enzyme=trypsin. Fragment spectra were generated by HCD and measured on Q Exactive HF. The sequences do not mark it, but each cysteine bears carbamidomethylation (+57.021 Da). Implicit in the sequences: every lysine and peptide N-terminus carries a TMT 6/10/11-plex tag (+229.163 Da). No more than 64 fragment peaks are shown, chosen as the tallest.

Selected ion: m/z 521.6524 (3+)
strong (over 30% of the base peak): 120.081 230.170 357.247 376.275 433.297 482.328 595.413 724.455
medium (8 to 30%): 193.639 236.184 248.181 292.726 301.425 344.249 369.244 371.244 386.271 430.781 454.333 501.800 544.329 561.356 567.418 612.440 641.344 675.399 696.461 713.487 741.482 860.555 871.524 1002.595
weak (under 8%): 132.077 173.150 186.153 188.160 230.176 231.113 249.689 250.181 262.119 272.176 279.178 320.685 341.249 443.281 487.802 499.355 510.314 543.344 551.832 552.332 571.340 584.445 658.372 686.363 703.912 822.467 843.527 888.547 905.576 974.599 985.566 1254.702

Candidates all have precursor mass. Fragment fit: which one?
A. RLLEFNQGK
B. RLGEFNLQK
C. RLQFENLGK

A
Matching b and y ions: 15 for A, 5 for B and 6 for C.

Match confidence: 99%
Peak assignments: imm(F) at 120.081; b1++ at 193.639; whole tag at 230.170; b2++ at 250.181; int FN at 262.119; b4++ at 371.244; y1 at 376.275; b1 at 386.271; y2 at 433.297; b2-NH3 at 482.328; b2 at 499.355; b6++ at 501.800; y3-H2O at 543.344; y3-NH3 at 544.329; y3 at 561.356; a3 at 584.445; b3-NH3 at 595.413; b3 at 612.440; y4-NH3 at 658.372; y4 at 675.399; a4 at 713.487; b4-NH3 at 724.455; b4 at 741.482; y5 at 822.467; a5 at 860.555; b5-NH3 at 871.524; b5 at 888.547; a6 at 974.599; b6-NH3 at 985.566; b6 at 1002.595